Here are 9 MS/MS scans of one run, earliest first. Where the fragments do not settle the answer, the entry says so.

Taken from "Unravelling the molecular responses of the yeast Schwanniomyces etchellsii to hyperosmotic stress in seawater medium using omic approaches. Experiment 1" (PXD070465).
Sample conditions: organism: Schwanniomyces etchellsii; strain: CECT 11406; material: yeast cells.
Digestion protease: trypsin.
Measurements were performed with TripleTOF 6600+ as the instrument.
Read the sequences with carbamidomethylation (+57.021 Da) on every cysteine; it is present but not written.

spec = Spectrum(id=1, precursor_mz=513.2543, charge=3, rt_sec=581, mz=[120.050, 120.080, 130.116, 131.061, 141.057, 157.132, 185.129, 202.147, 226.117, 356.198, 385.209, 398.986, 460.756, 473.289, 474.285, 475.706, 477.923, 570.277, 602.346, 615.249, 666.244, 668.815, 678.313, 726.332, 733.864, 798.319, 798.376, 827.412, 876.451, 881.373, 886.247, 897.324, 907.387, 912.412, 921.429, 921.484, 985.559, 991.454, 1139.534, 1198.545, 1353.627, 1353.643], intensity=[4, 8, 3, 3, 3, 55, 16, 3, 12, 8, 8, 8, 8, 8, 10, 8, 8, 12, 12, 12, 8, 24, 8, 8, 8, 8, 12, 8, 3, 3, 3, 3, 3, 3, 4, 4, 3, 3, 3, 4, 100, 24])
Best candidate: AISQFDHHELQGR - strong, 85%
Ion assignments:
120.08	Imm-F
157.13	a2
185.13	b2
473.29	y4
668.82	y11-NH3^2
733.86	y12^2
876.45	y7
991.45	y8
1353.63	y11

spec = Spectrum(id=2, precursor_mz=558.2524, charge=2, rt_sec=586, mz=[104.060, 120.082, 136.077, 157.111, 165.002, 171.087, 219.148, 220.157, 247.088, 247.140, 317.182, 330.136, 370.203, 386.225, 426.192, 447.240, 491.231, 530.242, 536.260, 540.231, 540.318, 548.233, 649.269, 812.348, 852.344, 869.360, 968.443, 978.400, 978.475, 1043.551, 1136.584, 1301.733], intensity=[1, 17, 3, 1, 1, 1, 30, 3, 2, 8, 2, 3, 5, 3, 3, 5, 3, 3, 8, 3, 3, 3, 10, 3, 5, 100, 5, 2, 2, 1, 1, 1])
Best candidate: FVGYSDNGEK - strong, 90%
Ion assignments:
120.08	Imm-F
136.08	Imm-Y
219.15	a2
247.14	b2
536.26	b5-H2O
649.27	y6
812.35	y7
852.34	y8-NH3
869.36	y8
968.44	y9

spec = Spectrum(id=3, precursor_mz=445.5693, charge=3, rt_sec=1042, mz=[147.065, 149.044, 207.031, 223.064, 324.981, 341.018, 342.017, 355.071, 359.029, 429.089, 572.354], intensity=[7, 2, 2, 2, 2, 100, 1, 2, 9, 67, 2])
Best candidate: ASGTTLDWDKIK - weak, 60%
Ion assignments: no ion series assigned

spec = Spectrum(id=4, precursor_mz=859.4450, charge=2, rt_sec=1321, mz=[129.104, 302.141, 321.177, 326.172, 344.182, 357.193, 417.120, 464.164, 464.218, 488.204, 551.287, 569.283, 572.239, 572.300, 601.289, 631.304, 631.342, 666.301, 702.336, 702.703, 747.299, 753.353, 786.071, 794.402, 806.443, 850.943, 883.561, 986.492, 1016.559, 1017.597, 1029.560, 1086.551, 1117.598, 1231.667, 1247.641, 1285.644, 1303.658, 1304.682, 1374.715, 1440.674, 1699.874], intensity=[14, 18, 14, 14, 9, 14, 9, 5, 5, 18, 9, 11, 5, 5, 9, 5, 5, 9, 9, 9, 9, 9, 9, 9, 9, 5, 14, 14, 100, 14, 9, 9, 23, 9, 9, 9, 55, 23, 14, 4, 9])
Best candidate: ITEAGETPLELATASSK - strong, 90%
Ion assignments:
321.18	y3
326.17	b3-H2O
344.18	b3
601.29	b6
702.34	b7
794.40	y16-NH3^2
850.94	precursor-NH3^2
1016.56	y10
1117.60	y11
1285.64	y13-H2O
1303.66	y13
1374.72	y14

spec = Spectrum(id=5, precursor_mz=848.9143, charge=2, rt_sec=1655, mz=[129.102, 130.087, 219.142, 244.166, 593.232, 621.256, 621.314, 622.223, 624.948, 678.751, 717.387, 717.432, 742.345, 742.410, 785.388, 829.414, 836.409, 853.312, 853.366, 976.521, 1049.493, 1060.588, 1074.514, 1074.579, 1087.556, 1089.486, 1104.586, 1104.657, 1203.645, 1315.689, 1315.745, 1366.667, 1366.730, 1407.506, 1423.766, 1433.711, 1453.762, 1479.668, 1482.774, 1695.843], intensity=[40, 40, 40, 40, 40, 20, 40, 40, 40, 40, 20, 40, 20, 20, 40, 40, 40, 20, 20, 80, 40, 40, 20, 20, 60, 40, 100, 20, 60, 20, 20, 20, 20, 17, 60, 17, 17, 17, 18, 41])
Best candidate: DGTGYVQCVLTGDLAK - strong, 90%
Ion assignments:
129.10	y1-H2O
130.09	y1-NH3
717.43	y7
976.52	y9
1087.56	y10-NH3
1104.59	y10
1203.65	y11
1366.73	y12
1479.67	b14

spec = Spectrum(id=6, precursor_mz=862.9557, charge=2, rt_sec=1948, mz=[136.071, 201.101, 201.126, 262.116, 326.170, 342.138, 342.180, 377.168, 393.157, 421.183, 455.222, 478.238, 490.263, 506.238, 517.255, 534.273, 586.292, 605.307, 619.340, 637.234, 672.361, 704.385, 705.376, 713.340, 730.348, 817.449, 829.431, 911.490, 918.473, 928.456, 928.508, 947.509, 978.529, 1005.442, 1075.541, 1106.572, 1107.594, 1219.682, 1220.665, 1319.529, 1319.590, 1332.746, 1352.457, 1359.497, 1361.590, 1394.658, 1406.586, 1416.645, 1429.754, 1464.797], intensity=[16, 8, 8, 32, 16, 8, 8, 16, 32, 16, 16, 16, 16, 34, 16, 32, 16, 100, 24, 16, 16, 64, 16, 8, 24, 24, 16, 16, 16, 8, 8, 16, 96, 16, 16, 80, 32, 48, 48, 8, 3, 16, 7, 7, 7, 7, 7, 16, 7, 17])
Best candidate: FNMLIQPISITYER - strong, 90%
Ion assignments:
262.12	b2
393.16	b3
506.24	b4
730.35	b6-NH3
978.53	y8
1106.57	y9
1219.68	y10
1332.75	y11

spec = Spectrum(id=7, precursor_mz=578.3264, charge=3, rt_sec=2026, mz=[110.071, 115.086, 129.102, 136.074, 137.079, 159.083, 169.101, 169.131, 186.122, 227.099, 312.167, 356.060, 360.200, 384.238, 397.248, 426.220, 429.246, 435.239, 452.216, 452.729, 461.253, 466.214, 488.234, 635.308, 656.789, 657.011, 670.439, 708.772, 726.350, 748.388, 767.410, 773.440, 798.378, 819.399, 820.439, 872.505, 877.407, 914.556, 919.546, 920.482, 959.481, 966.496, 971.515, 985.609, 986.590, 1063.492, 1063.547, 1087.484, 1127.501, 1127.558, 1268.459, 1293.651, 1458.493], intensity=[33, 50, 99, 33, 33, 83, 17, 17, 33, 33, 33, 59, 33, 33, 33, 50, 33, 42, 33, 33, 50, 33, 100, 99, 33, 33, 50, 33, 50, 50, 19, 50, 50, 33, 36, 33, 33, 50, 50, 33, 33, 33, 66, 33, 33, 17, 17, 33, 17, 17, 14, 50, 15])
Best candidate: KPLFIAPFAIFPEDK - strong, 90%
Ion assignments:
129.10	y1-H2O
384.24	b7^2
488.23	y4
635.31	y5
670.44	b6
748.39	y6
914.56	b8
966.50	y8
1063.55	y9

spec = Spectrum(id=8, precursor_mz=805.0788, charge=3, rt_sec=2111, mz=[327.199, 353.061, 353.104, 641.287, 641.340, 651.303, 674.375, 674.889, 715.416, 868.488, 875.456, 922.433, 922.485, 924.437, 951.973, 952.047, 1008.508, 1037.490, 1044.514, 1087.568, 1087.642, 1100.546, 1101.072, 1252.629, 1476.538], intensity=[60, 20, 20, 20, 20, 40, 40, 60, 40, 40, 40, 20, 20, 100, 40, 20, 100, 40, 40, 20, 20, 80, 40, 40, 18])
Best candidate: NVLALSIATDYTFEGSEAIKDR - strong, 90%
Ion assignments:
327.20	b3
875.46	y8
951.97	y17^2
1008.51	y18^2
1100.55	y20^2
1252.63	y11

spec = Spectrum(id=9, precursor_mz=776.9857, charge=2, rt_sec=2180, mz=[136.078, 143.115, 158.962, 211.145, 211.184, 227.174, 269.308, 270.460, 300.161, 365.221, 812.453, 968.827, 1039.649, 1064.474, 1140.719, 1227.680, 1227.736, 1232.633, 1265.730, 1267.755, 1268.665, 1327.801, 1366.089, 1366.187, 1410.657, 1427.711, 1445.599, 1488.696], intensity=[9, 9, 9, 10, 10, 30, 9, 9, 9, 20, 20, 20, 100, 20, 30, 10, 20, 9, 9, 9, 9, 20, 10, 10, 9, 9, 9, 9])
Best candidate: LLVSTPLVSELIIR - strong, 90%
Ion assignments:
227.17	b2
1039.65	y9
1140.72	y10
1227.74	y11